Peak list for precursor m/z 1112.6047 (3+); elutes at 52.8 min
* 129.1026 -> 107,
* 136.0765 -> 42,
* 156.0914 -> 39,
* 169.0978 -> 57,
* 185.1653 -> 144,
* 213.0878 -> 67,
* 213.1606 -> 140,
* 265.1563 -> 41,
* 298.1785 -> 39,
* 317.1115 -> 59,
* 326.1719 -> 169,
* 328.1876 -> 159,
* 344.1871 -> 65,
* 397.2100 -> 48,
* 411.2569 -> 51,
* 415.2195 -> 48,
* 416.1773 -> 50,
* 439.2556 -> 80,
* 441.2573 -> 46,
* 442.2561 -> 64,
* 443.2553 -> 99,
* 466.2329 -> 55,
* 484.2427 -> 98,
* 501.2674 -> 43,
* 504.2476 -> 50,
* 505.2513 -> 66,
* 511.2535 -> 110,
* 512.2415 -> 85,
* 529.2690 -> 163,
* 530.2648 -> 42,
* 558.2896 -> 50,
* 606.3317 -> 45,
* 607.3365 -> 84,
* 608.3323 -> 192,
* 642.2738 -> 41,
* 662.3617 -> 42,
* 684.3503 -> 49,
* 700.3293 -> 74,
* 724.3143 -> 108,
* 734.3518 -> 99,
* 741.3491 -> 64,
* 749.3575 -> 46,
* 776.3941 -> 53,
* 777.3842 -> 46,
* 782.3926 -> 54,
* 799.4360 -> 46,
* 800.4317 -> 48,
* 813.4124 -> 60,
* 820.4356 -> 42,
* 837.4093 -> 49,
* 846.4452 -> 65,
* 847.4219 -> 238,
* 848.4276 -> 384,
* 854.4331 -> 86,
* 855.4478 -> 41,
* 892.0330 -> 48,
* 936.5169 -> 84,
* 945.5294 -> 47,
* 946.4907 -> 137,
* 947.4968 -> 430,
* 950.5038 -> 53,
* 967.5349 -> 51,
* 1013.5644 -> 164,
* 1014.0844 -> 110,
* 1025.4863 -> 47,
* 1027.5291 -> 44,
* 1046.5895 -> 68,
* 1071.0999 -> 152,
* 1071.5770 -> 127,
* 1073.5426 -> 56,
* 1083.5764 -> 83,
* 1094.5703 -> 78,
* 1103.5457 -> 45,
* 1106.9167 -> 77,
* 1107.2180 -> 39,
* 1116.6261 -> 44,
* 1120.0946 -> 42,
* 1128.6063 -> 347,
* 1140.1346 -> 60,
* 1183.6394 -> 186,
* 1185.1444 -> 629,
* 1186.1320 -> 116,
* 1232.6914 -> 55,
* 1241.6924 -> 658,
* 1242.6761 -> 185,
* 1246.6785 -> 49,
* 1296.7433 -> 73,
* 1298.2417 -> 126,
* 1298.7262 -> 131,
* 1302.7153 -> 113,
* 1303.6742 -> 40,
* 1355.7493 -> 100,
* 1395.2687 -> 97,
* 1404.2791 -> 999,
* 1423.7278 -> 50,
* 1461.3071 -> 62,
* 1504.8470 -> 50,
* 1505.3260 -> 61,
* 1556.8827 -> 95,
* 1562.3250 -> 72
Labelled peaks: 129.1026 y1-18, 185.1653 a2, 213.0878 int PD, 213.1606 b2, 317.1115 int DSN, 326.1719 int PDI, 328.1876 b3, 344.1871 int TEL, 397.2100 b4-18, 415.2195 b4, 439.2556 int PDII, 501.2674 a5, 511.2535 b5-18, 512.2415 b5-17, 529.2690 b5, 724.3143 b7-17, 741.3491 b7, 837.4093 b8-17, 854.4331 b8, 892.0330 y15^2+, 945.5294 y8, 950.5038 b9-17, 967.5349 b9, 1013.5644 y18^2+, 1046.5895 y9, 1071.0999 y19^2+, 1106.9167 parent-17^3+, 1120.0946 y20-17^2+, 1128.6063 y20^2+, 1183.6394 y10, 1185.1444 y21^2+, 1232.6914 y22-18^2+, 1241.6924 y22^2+, 1296.7433 y11, 1298.2417 y23^2+, 1355.7493 y24^2+, 1395.2687 y25-18^2+, 1404.2791 y25^2+, 1461.3071 y26^2+, 1556.8827 y13, 1562.3250 y28^2+
Possible peptides:
* VLDSNPDIIIDDGADLIFLIHTERTELIGK | high
Modified residues: none
Formula: C149H243N37O49
Error: +7.9 ppm
Explained intensity: 55%
Bonds covered: 17 of 29
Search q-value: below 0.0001
Protein: S-inosyl-L-homocysteine hydrolase (ahcY, Q6LYR8)
Species: Methanococcus maripaludis

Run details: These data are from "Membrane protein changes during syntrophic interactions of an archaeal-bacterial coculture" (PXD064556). The study covers Nitratidesulfovibrio vulgaris str. Hildenborough and Methanococcus maripaludis S2. The sample: treatment: monoculture; material: whole cells; medium: CCMA medium, anaerobic, 37 °C; time: stationary phase. Enzyme: trypsin. Acquisition details: instrument Orbitrap Exploris 480, fragmentation HCD.